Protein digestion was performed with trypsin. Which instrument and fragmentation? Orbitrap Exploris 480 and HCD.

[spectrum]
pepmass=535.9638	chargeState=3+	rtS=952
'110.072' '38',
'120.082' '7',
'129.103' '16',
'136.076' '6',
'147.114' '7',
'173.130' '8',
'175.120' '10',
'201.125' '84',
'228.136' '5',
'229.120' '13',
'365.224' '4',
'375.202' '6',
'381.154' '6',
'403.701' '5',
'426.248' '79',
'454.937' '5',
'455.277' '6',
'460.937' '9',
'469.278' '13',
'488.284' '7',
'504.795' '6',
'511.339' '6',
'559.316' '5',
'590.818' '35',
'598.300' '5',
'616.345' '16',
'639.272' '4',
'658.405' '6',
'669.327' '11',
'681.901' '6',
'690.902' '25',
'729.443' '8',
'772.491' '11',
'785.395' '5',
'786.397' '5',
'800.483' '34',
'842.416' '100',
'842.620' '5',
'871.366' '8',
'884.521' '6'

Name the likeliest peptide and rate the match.
RLAAVFAAHAGDPPGR
Certainty: 99%
Other candidates: none in contention

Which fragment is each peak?
175.120,y1
426.248,y4
598.300,y6
669.327,y7
403.701,y8²⁺
511.339,b5
658.405,b6
729.443,b7
365.224,b7²⁺
800.483,b8
469.278,b9²⁺
504.795,b10²⁺
590.818,b12²⁺
772.491,a8
381.154,internal HAGD
110.072,Imm-H
120.082,Imm-F

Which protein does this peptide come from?
Colanic acid biosynthesis glycosyltransferase WcaL (C3Y92_04520, A0A4P6HJB4, Solidesulfovibrio carbinolicus), residues 401 to 416.

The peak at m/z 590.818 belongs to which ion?
m/z 590.818 corresponds to b12²⁺, i.e. the first 12 residues (RLAAVFAAHAGD), charge 2+.